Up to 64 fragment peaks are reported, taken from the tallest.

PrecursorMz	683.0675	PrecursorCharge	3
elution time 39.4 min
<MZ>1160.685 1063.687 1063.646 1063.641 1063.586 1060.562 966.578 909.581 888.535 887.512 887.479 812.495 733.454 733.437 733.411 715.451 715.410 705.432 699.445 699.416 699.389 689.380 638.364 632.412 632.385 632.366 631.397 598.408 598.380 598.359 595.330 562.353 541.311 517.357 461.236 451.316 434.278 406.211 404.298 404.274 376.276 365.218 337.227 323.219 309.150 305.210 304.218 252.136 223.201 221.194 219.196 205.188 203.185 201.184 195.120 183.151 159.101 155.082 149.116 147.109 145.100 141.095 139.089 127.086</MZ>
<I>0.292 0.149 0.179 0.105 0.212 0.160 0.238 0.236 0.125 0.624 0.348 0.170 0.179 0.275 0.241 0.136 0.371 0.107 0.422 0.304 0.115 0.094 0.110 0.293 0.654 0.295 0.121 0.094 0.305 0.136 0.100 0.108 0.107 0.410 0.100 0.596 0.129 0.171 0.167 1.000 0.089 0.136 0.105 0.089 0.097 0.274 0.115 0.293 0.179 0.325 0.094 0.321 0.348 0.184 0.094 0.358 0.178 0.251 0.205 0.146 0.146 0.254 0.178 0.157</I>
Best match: [iTRAQ8plex]-VLDTPGPPGPITFK[iTRAQ8plex]
Estimated confidence: 0.99
Not ruled out: none
Modified residues: an iTRAQ 8-plex tag on the N-terminus and an iTRAQ 8-plex tag on K14
Molecular formula: C82[13C]14H155N21[15N]2O25
Mass error: -8.2 ppm
Cleavages seen: 11 of 13
Observed mass: 2046.181 Da
Stretches of unproven order: P5-G6, P10-I11
Ion assignments:
451.316  y1
598.380  y2
699.445  y3
909.581  y5
966.578  y6
1063.646  y7
1160.685  y8
404.274  b1
517.357  b2
632.385  b3
733.437  b4
887.512  b6
699.416  y11-H2O²⁺
715.410  b4-H2O
812.495  b5-H2O
1063.586  b8-H2O
376.276  a1
365.218  int(PGPI)
305.210  intact tag

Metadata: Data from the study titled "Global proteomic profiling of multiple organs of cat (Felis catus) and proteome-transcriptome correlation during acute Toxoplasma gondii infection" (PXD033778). Taxonomy: Felis catus. Sample details: time: 7 days post-infection. Protease: trypsin. Mass spectrometer: TripleTOF 5600.